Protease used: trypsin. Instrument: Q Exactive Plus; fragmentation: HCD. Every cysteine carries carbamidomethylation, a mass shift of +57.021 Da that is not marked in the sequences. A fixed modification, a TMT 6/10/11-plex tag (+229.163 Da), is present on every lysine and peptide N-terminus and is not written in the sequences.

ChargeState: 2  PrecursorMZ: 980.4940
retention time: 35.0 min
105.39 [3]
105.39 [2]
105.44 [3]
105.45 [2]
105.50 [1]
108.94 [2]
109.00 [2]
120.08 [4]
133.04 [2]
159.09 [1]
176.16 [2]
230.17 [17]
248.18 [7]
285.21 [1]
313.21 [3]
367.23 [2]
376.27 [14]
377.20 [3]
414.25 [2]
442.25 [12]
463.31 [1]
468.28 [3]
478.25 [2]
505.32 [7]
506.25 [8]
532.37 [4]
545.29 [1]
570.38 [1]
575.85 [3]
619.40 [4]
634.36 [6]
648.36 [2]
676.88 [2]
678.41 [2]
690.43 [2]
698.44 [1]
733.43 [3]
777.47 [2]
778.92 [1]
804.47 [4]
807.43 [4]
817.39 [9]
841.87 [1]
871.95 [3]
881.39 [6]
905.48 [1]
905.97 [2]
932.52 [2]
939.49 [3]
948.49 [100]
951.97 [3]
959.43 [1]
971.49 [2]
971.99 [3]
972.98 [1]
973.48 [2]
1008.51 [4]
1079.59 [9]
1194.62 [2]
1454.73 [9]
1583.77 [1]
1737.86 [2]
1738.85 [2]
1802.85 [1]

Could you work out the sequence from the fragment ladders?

The neutral mass of the precursor (m/z 980.4940, 2+) is 1958.973 Da.

The y-ion series, read from the C-terminus, with a start of 19.018 (water plus a proton):
y1 376.27: +357.25 = K(+229.16)
y2 505.32: +129.05 = E
y3 634.36: +129.04 = E
y4 733.43: +99.07 = V
y5 804.47: +71.04 = A
y6 932.52: +128.05 = Q
y7 1079.59: +147.07 = F
y8 1194.62: +115.03 = D
y10 1454.73: +260.11 = maybe L/I + M(+15.99), or P + Y; order not shown
y11 1583.77: +129.04 = E
From the last y ion to the intact peptide (MH+): 376.21 = M(+15.99) with the terminal +229.16

b series (read from the N-terminus; start 1.007, a proton):
b1 377.20: +376.19 = M(+15.99) with the terminal +229.16
b2 506.25: +129.05 = E
b? 881.39: +375.14 = a stretch that the mass alone does not identify

What the steps support is M[Oxidation]E<260.11>DFQAVEEK; they leave the rest open.

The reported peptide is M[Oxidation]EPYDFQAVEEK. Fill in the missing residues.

The gap of 260.11 is PY, calculated 260.116.
The peptide's calculated mass is 1958.970 Da.

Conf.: 99%
Assigned peaks:
ion	m/z
imm F	120.08
cleaved tag	230.17
y1	376.27
b1	377.20
b2-CH4SO	442.25
a2	478.25
y2	505.32
b2	506.25
y3	634.36
y4	733.43
y5	804.47
b5-CH4SO	817.39
b5	881.39
y6	932.52
prec-CH4SO 2+	948.49
prec-H2O 2+	971.49
prec-H2O 2+ 13C	971.99
y7	1079.59
y8	1194.62
y10	1454.73
y11	1583.77